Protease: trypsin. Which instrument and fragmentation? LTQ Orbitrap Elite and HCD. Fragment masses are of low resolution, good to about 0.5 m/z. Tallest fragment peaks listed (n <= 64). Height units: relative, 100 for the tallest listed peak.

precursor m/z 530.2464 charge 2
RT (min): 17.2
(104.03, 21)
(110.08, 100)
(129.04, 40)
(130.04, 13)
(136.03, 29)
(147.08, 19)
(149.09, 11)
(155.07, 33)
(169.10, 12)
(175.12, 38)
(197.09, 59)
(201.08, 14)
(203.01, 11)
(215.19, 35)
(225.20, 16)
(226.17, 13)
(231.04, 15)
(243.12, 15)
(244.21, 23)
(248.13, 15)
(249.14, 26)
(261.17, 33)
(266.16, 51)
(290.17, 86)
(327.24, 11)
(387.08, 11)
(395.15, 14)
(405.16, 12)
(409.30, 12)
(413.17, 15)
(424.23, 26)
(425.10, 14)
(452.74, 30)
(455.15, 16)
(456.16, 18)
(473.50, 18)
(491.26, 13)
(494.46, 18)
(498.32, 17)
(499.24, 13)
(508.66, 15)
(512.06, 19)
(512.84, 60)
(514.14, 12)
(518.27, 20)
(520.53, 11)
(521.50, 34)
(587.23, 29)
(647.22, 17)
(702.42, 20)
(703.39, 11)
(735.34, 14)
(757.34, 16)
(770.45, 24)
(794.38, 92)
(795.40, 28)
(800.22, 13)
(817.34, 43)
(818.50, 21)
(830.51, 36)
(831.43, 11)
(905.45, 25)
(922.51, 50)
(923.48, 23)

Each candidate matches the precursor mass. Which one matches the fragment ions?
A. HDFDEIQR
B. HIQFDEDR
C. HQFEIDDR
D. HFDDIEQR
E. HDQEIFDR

Answer C: HQFEIDDR. Matched b and y ion counts: 3 for A, 5 for B, 10 for C, 3 for D and 4 for E.

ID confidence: very strong, 99%
Fragment annotation:
175.12: y1
248.13: b2-H2O
249.14: b2-NH3
266.16: b2
290.17: y2
395.15: b3-H2O
405.16: y3
413.17: b3
518.27: y4
521.50: p-H2O++
647.22: y5
770.45: b6
794.38: y6
795.40: y6 13C
905.45: y7-NH3
922.51: y7
923.48: y7 13C